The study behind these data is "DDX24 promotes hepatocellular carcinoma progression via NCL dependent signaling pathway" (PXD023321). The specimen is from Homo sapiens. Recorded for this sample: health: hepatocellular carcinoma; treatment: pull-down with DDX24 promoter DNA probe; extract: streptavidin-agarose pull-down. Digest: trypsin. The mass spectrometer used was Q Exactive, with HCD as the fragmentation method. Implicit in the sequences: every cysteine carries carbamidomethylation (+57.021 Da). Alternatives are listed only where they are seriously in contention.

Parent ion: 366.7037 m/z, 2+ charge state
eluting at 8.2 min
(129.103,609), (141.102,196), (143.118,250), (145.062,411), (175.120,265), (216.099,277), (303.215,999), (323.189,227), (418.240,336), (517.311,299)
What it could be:
  SGAVDKR: 0.99
Calculated mass: 731.3926 Da; Error: +0.3 ppm; Intensity explained: 73%; Backbone bonds with an ion: 6 of 6; From protein: Kinesin-like protein KIF11 (KIF11, P52732); Location: 275-281; Taxon: Homo sapiens
Peak labels:
- 145.062: b2
- 175.120: y1
- 216.099: b3
- 303.215: y2
- 323.189: y6^2
- 418.240: y3
- 517.311: y4